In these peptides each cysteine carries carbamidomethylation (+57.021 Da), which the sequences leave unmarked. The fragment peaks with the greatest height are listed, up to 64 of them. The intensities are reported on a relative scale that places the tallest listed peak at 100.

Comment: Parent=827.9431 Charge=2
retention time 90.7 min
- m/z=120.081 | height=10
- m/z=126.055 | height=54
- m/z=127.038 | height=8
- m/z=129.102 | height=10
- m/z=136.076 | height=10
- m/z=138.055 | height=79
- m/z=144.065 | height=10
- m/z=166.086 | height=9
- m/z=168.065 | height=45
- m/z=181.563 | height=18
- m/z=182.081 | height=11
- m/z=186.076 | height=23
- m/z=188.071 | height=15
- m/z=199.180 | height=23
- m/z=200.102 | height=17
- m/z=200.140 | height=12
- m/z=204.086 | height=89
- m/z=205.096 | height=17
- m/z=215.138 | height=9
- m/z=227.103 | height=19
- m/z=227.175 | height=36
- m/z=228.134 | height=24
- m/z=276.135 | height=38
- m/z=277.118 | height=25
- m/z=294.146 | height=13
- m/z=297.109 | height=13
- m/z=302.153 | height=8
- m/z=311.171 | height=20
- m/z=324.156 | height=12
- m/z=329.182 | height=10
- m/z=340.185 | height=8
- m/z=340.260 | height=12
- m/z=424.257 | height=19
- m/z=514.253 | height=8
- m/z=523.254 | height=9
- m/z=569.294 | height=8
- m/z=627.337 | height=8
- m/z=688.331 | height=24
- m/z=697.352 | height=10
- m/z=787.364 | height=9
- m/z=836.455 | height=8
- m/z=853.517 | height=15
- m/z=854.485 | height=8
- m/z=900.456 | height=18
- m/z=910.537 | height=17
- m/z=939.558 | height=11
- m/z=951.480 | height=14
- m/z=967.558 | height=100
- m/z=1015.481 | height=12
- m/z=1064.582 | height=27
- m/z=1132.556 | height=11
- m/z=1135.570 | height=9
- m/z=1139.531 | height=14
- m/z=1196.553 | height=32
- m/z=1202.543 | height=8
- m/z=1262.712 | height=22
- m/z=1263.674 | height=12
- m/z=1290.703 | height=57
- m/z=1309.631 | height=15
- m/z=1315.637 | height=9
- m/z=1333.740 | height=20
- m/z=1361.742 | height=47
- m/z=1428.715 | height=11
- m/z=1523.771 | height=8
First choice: LLLIRDEGGPPEAQF
Estimated confidence: 99%
PTMs: none; Monoisotopic mass: 1653.8726 Da; Explained intensity: 39%; Bonds covered: 9 of 14; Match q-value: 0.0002; Observed mass: 1653.872 Da; Stretches of unproven order: R5-E7, P10-E12
Assigned peaks: 166.086: y1, 294.146: y2, 688.331: y6, 1202.543: y11, 1315.637: y12, 1428.715: y13, 227.175: b2, 340.260: b3, 853.517: b7, 910.537: b8, 967.558: b9, 1290.703: b12, 1361.742: b13, 276.135: y2-H2O, 277.118: y2-NH3, 199.180: a2, 939.558: a9, 1262.712: a12, 324.156: internal-PPE, 523.254: internal-PPEAQ, 120.081: imm F

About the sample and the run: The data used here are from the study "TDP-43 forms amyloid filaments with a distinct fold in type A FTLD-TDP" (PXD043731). Origin (species): Homo sapiens. Peptides were generated by digestion with chymotrypsin. These are HCD spectra acquired on Orbitrap Eclipse.